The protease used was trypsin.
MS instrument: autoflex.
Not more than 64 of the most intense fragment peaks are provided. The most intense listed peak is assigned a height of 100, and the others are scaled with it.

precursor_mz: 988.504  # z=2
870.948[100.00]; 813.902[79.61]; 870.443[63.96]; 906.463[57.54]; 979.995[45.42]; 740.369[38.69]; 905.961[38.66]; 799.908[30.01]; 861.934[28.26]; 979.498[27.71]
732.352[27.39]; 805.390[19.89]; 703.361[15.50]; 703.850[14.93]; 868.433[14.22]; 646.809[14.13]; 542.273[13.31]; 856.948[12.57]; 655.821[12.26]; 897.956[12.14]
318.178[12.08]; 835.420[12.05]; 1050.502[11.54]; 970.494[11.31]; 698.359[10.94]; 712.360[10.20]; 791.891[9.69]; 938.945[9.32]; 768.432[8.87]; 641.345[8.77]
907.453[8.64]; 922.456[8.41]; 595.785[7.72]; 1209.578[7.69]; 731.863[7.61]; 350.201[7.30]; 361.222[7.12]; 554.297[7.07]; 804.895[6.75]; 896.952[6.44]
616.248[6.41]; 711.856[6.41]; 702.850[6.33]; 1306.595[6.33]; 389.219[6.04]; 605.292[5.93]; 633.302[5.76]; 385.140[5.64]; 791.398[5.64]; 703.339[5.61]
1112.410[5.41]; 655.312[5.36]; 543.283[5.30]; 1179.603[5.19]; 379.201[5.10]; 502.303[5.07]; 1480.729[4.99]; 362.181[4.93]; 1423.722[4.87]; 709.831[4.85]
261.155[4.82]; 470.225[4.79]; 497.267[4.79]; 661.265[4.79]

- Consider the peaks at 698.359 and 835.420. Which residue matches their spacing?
  Observed 137.061, residue mass 137.059, matched to histidine (H).

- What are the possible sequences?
  * QLHYVGHSQGTTIGFIAF | 99%

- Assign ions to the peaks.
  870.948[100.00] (b16++ 13C); 813.902[79.61] (b15++); 870.443[63.96] (b16++); 906.463[57.54] (b17++ 13C); 979.995[45.42] (precursor-NH3++); 740.369[38.69] (b14++); 905.961[38.66] (b17++); 799.908[30.01] (n/a); 861.934[28.26] (b16-NH3++); 979.498[27.71] (precursor-H2O++)
732.352[27.39] (n/a); 805.390[19.89] (b15-NH3++); 703.361[15.50] (n/a); 703.850[14.93] (n/a); 868.433[14.22] (n/a); 646.809[14.13] (b12-NH3++); 542.273[13.31] (b4+); 856.948[12.57] (n/a); 655.821[12.26] (n/a); 897.956[12.14] (n/a)
318.178[12.08] (internal-IGF); 835.420[12.05] (b7+); 1050.502[11.54] (b9+); 970.494[11.31] (n/a); 698.359[10.94] (b6+); 712.360[10.20] (b13++ 13C); 791.891[9.69] (n/a); 938.945[9.32] (n/a); 768.432[8.87] (y7+); 641.345[8.77] (b5+)
907.453[8.64] (n/a); 922.456[8.41] (b8+); 595.785[7.72] (b11-H2O++); 1209.578[7.69] (n/a); 731.863[7.61] (b14-NH3++); 350.201[7.30] (y3+); 361.222[7.12] (n/a); 554.297[7.07] (y5+); 804.895[6.75] (b15-H2O++); 896.952[6.44] (b17-H2O++)
616.248[6.41] (n/a); 711.856[6.41] (b13++); 702.850[6.33] (b13-H2O++); 1306.595[6.33] (n/a); 389.219[6.04] (internal-GFIA); 605.292[5.93] (n/a); 633.302[5.76] (n/a); 385.140[5.64] (n/a); 791.398[5.64] (n/a); 703.339[5.61] (b13-NH3++)
1112.410[5.41] (n/a); 655.312[5.36] (b12++); 543.283[5.30] (n/a); 1179.603[5.19] (n/a); 379.201[5.10] (b3+); 502.303[5.07] (n/a); 1480.729[4.99] (n/a); 362.181[4.93] (b3-NH3+); 1423.722[4.87] (n/a); 709.831[4.85] (n/a)
261.155[4.82] (n/a); 470.225[4.79] (n/a); 497.267[4.79] (y4+); 661.265[4.79] (n/a)

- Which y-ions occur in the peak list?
  y3, y4, y5 and y7.

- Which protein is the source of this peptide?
  Gastric triacylglycerol lipase (LIPF, P07098), residues 165 to 182.

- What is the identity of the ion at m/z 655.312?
  The peak at m/z 655.312 comes from b12++, that is, the first 12 residues (QLHYVGHSQGTT), charge 2+.